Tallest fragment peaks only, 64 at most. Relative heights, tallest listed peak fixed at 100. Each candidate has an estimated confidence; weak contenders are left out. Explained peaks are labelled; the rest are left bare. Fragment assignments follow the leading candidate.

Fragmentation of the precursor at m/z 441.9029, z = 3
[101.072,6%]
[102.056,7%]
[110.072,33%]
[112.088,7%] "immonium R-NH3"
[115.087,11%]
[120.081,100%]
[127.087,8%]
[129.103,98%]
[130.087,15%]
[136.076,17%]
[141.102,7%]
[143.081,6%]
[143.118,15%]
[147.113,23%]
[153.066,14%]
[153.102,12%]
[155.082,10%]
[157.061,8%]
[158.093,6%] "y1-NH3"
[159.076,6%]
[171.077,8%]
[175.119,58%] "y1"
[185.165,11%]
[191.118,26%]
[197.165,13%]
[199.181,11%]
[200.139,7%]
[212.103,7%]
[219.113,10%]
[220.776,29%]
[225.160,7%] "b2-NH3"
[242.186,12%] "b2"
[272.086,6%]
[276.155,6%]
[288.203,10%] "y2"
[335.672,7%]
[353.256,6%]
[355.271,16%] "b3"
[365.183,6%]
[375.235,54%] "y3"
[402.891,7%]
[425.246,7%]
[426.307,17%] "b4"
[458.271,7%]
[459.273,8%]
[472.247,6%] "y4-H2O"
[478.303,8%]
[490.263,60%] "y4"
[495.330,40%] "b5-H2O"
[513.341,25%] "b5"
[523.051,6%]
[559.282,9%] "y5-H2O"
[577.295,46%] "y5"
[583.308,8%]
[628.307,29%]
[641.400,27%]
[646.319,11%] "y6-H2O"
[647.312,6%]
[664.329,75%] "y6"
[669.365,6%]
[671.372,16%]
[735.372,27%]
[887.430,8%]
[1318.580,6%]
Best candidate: KLIASM(+15.99)SSDSLR
Confidence: confident
Mods: oxidation on M6; Formula: C54H98N16O20S; Calculated mass: 1322.6864 Da; Precursor error: +0.4 ppm; Bond coverage: 10 of 11

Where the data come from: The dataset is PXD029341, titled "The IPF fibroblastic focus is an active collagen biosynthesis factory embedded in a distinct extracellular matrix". The sample was sourced from Homo sapiens. The sample: material: lung tissue, laser capture microdissected; clinical group: idiopathic pulmonary fibrosis. Digestion enzyme: trypsin. Instrument: Q Exactive HF; fragmentation: HCD.